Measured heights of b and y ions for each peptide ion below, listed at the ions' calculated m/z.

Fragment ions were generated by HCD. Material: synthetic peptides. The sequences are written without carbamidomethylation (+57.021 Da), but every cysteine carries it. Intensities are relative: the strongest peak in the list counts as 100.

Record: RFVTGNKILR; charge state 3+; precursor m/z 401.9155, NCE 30
175.119=35 y(1)
201.147=3 y(3)(2+)
252.650=1 b(4)(2+)
265.195=11 y(4)(2+)
288.203=72 y(2)
304.177=19 b(2)
322.216=6 y(5)(2+)
338.182=1 b(6)(2+)
350.727=4 y(6)(2+)
401.287=100 y(3)
403.245=37 b(3)
458.772=7 b(8)(2+)
504.293=13 b(4)
515.314=1 b(9)(2+)
524.319=1 y(9)(2+)
529.382=20 y(4)
561.314=27 b(5)
643.425=5 y(5)
675.357=18 b(6)
700.446=7 y(6)
801.494=3 y(7)
803.452=5 b(7)
900.562=1 y(8)
1047.631=1 y(9)

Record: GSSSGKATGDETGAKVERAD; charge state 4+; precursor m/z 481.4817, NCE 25
134.045=1 y(1)
145.061=9 b(2)
295.151=1 y(5)(2+)
316.170=1 y(9)(3+)
319.125=1 b(4)
338.667=1 b(8)(2+)
359.198=1 y(6)(2+)
361.183=1 y(3)
394.717=1 y(7)(2+)
397.526=1 y(11)(3+)
416.534=1 y(12)(3+)
423.227=4 y(8)(2+)
450.216=1 y(13)(3+)
473.751=11 y(9)(2+)
490.226=1 y(4)
504.241=1 b(6)
516.594=2 y(15)(3+)
535.601=15 y(16)(3+)
538.273=4 y(10)(2+)
564.611=34 y(17)(3+)
575.278=1 b(7)
589.294=3 y(5)
593.622=100 y(18)(3+)
595.786=3 y(11)(2+)
597.294=2 b(19)(3+)
622.633=1 y(19)(3+)
624.297=10 y(12)(2+)
674.821=5 y(13)(2+)
676.326=1 b(8)
710.339=8 y(14)(2+)
717.389=1 y(6)
774.387=1 y(15)(2+)
788.426=1 y(7)
802.897=1 y(16)(2+)
845.448=1 y(8)
848.374=1 b(10)

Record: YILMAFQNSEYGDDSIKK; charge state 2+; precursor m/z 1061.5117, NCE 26
275.208=12 y(2)
277.155=52 b(2)
390.239=61 b(3)
475.324=9 y(4)
521.279=12 b(4)
590.351=24 y(5)
592.316=27 b(5)
762.399=12 y(7)
765.857=9 y(13)(2+)
801.376=13 y(14)(2+)
866.896=68 y(15)(2+)
923.438=100 y(16)(2+)
925.463=14 y(8)
979.980=7 y(17)(2+)
1141.537=12 y(10)
1255.580=34 y(11)
1383.639=25 y(12)
1530.707=33 y(13)

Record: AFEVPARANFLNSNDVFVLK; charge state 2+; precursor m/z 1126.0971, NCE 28
147.113=37 y(1)
219.113=33 b(2)
260.197=100 y(2)
348.155=83 b(3)
359.265=58 y(3)
447.224=41 b(4)
506.334=79 y(4)
605.402=76 y(5)
665.849=4 b(12)(2+)
709.365=3 b(13)(2+)
720.429=10 y(6)
771.415=9 b(7)
823.900=81 b(15)(2+)
834.472=4 y(7)
842.452=13 b(8)
873.434=63 b(16)(2+)
902.989=28 y(16)(2+)
921.504=13 y(8)
946.968=57 b(17)(2+)
952.523=58 y(17)(2+)
956.495=15 b(9)
996.502=27 b(18)(2+)
1017.044=6 y(18)(2+)
1035.547=15 y(9)
1053.044=13 b(19)(2+)
1103.563=25 b(10)
1148.631=9 y(10)
1216.647=40 b(11)
1330.690=20 b(12)
1417.722=4 b(13)
1531.765=8 b(14)
1646.792=25 b(15)
1745.861=11 b(16)
1892.929=7 b(17)
1991.997=7 b(18)

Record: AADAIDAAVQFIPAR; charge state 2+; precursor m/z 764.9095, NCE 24
143.081=3 b(2)
175.119=3 y(1)
246.156=1 y(2)
258.108=14 b(3)
329.146=35 b(4)
343.209=100 y(3)
442.230=18 b(5)
456.293=17 y(4)
557.257=9 b(6)
600.840=1 y(11)(2+)
603.361=15 y(5)
628.294=11 b(7)
636.359=1 y(12)(2+)
693.872=1 y(13)(2+)
699.331=14 b(8)
731.420=26 y(6)
798.399=11 b(9)
830.488=21 y(7)
901.525=18 y(8)
926.458=4 b(10)
972.562=12 y(9)
1073.526=10 b(11)
1087.589=38 y(10)
1186.610=10 b(12)
1200.674=8 y(11)
1271.711=1 y(12)
1283.663=1 b(13)
1386.738=1 y(13)

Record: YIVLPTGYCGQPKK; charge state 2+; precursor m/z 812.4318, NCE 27
147.113=1 y(1)
277.155=47 b(2)
372.261=6 y(3)
376.223=59 b(3)
489.307=8 b(4)
519.755=1 y(9)(2+)
557.341=1 y(5)
568.282=29 y(10)(2+)
586.360=1 b(5)
624.824=18 y(11)(2+)
674.358=9 y(12)(2+)
717.371=2 y(6)
730.900=2 y(13)(2+)
744.429=1 b(7)
880.435=2 y(7)
907.492=1 b(8)
937.456=5 y(8)
1038.504=5 y(9)
1135.556=100 y(10)
1248.641=15 y(11)
1252.603=2 b(11)
1347.709=12 y(12)

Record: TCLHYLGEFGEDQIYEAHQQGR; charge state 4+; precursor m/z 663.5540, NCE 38
175.119=41 y(1)
232.140=19 y(2)
262.086=16 b(2)
313.162=21 y(5)(2+)
348.680=17 y(6)(2+)
360.199=35 y(3)
375.170=10 b(3)
488.258=64 y(4)
494.733=53 y(8)(2+)
512.229=50 b(4)
551.275=28 y(9)(2+)
625.316=61 y(5)
672.818=17 y(11)(2+)
675.292=51 b(5)
696.354=91 y(6)
765.850=14 y(13)(2+)
788.376=28 b(6)
825.396=63 y(7)
845.397=27 b(7)
974.440=42 b(8)
988.460=100 y(8)
1101.544=26 y(9)
1229.602=14 y(10)

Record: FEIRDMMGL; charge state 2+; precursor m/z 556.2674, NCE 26
132.102=45 y(1)
189.123=67 y(2)
277.118=25 b(2)
320.164=18 y(3)
661.330=8 b(5)
722.332=16 y(6)
792.371=47 b(6)
835.416=66 y(7)
923.411=100 b(7)
964.459=16 y(8)
980.433=50 b(8)

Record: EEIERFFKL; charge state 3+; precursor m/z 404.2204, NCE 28
132.102=20 y(1)
259.092=3 b(2)
260.197=15 y(2)
355.721=33 y(5)(2+)
407.265=6 y(3)
420.242=100 y(6)(2+)
476.784=60 y(7)(2+)
540.280=5 b(8)(2+)
541.306=4 y(8)(2+)
554.334=4 y(4)
804.389=10 b(6)
839.477=13 y(6)
951.457=2 b(7)

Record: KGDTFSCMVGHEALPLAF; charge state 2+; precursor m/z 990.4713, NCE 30
166.086=18 y(1)
186.124=4 b(2)
237.123=15 y(2)
301.151=10 b(3)
350.207=4 y(3)
447.260=37 y(4)
549.267=5 b(5)
560.344=4 y(5)
610.763=52 b(11)(2+)
636.299=5 b(6)
675.284=100 b(12)(2+)
710.803=79 b(13)(2+)
767.345=19 b(14)(2+)
927.370=10 b(8)

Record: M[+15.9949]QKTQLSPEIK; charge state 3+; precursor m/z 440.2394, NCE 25
147.113=13 y(1)
243.650=22 y(4)(2+)
253.126=2 b(4)(2+)
260.197=47 y(2)
276.101=6 b(2)
287.166=11 y(5)(2+)
317.155=6 b(5)(2+)
343.708=1 y(6)(2+)
373.697=8 b(6)(2+)
389.239=3 y(3)
404.196=2 b(3)
407.737=1 y(7)(2+)
417.213=11 b(7)(2+)
458.261=2 y(8)(2+)
465.739=4 b(8)(2+)
486.292=100 y(4)
505.244=3 b(4)
522.308=21 y(9)(2+)
530.261=6 b(9)(2+)
573.324=64 y(5)
586.338=2 y(10)(2+)
586.803=1 b(10)(2+)
633.302=17 b(5)
686.408=26 y(6)
746.387=7 b(6)
814.467=2 y(7)
833.419=5 b(7)
915.515=3 y(8)
1059.514=2 b(9)

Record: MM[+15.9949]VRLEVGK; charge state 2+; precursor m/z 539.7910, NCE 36
147.113=58 y(1)
204.134=100 y(2)
279.083=12 b(2)
303.203=37 y(3)
388.693=10 b(6)(2+)
432.245=3 y(4)
474.271=7 y(8)(2+)
534.253=6 b(4)
545.329=3 y(5)
647.337=2 b(5)
701.430=9 y(6)
776.379=82 b(6)
800.499=28 y(7)
875.448=19 b(7)
932.469=26 b(8)
947.534=10 y(8)

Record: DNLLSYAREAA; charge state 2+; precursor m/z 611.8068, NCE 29
161.092=2 y(2)
230.077=78 b(2)
290.135=1 y(3)
343.161=52 b(3)
384.188=1 y(7)(2+)
440.730=1 y(8)(2+)
446.236=5 y(4)
456.245=6 b(4)
467.243=1 b(8)(2+)
497.272=1 y(9)(2+)
517.273=14 y(5)
531.764=1 b(9)(2+)
543.277=3 b(5)
680.336=23 y(6)
767.368=100 y(7)
880.452=53 y(8)
933.479=2 b(8)
993.536=9 y(9)
1062.521=3 b(9)

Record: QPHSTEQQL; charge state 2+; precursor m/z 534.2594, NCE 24
132.102=18 y(1)
260.160=38 y(2)
388.219=7 y(3)
404.683=41 b(7)(2+)
468.712=100 b(8)(2+)
680.300=25 b(6)
808.358=73 b(7)
842.400=7 y(7)
936.417=22 b(8)